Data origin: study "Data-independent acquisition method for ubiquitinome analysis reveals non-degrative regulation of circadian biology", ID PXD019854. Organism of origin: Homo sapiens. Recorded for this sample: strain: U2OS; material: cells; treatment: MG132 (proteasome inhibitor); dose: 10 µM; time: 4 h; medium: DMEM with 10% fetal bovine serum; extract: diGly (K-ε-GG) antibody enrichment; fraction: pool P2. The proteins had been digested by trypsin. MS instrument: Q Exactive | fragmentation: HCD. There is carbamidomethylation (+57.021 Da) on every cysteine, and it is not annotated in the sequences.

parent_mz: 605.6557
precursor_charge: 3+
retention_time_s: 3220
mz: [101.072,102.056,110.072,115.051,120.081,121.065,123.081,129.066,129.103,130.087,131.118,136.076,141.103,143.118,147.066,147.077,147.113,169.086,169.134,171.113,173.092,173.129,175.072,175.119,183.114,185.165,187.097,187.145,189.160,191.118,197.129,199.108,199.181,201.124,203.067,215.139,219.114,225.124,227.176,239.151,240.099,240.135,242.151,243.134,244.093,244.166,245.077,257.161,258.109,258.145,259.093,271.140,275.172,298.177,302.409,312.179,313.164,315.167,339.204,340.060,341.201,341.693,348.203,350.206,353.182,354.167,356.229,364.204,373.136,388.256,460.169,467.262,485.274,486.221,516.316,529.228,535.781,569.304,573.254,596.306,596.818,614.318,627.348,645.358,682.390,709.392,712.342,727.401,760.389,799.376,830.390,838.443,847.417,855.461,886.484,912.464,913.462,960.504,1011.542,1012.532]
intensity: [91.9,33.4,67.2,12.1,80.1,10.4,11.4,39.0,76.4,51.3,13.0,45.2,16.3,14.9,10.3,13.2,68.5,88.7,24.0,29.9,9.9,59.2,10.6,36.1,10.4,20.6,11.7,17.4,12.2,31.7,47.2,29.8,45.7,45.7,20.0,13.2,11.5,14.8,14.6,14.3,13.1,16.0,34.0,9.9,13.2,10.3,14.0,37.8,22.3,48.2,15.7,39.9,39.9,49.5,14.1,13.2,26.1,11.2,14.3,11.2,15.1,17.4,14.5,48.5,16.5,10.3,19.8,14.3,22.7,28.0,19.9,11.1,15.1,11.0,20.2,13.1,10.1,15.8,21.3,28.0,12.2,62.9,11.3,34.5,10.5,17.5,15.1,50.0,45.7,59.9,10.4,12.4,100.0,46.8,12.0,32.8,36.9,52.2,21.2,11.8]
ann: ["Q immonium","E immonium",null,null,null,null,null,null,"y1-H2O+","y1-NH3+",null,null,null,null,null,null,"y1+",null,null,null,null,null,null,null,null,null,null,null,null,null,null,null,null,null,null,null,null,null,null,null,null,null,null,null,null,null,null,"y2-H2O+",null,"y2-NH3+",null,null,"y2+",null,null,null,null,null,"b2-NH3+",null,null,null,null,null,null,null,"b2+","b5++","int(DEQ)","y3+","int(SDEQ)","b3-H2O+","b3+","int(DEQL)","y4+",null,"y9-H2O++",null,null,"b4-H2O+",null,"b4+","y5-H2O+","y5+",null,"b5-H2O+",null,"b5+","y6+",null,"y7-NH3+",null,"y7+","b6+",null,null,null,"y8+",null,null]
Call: LK[GG]EELQLSDEQLQK (secure)
Calculated monoisotopic mass: 1813.9422 Da
Share of listed intensity explained: 40%
Bonds covered: 12 of 13
From protein: von Willebrand factor A domain-containing protein 8 (VWA8, A3KMH1)
Location: 553-566
Organism: Homo sapiens
Measured neutral mass: 1813.945 Da
Order not shown by the fragments: L1-K2